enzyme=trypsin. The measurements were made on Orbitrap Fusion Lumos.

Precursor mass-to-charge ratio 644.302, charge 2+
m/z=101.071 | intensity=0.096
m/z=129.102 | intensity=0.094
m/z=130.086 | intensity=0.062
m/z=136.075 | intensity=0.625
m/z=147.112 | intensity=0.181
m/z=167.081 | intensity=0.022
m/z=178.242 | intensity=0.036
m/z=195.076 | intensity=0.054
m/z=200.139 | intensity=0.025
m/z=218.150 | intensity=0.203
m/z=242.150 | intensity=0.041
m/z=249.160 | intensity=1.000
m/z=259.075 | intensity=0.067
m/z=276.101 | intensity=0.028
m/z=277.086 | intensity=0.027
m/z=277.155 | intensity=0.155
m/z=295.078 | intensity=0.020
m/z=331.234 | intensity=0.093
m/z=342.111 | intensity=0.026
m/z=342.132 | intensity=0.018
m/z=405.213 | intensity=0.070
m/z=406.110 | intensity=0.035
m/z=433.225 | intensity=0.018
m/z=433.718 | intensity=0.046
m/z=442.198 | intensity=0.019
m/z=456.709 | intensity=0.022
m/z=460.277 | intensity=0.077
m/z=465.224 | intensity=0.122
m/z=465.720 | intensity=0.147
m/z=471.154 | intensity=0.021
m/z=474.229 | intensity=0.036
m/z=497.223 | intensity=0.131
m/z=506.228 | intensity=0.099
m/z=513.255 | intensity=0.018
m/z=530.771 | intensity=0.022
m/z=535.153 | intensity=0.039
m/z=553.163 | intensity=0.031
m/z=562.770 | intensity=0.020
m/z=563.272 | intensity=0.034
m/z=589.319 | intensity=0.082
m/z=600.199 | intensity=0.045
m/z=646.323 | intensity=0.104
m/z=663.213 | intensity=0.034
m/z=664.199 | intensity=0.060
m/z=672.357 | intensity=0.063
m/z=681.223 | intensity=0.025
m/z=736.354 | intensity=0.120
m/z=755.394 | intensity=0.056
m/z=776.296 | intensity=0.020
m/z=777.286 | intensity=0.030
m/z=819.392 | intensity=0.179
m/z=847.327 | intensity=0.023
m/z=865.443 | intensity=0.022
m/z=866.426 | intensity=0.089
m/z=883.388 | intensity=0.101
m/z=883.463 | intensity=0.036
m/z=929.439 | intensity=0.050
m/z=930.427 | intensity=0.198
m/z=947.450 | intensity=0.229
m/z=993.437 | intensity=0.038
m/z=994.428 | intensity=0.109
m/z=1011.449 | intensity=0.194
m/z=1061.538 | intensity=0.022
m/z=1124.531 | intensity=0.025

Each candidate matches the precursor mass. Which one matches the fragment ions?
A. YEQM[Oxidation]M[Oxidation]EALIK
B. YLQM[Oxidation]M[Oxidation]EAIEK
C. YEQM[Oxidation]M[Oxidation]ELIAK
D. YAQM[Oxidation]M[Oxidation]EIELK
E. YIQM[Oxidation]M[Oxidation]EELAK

Select E (YIQM[Oxidation]M[Oxidation]EELAK). Matched b and y ion counts: 3 for A, 12 for B, 5 for C, 3 for D and 14 for E.

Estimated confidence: 99%
Matched peaks:
m/z 101.071: imm. Q
m/z 129.102: y1-H2O
m/z 130.086: y1-NH3
m/z 136.075: imm. Y
m/z 147.112: y1
m/z 200.139: y2-H2O
m/z 218.150: y2
m/z 242.150: internal IQ
m/z 249.160: a2
m/z 259.075: internal M[Oxidation]E-H2O
m/z 276.101: internal QM[Oxidation]
m/z 277.086: internal M[Oxidation]E
m/z 277.155: b2
m/z 295.078: internal M[Oxidation]M[Oxidation]
m/z 331.234: y3
m/z 405.213: b3
m/z 442.198: y7^2
m/z 460.277: y4
m/z 474.229: y8-CH4SO^2
m/z 497.223: y8-H2O^2
m/z 506.228: y8^2
m/z 530.771: y9-CH4SO^2
m/z 553.163: internal M[Oxidation]M[Oxidation]EE
m/z 562.770: y9^2
m/z 589.319: y5
m/z 672.357: y6-CH4SO
m/z 736.354: y6
m/z 819.392: y7-CH4SO
m/z 883.388: y7
m/z 947.450: y8-CH4SO
m/z 993.437: y8-H2O
m/z 994.428: y8-NH3
m/z 1011.449: y8
m/z 1124.531: y9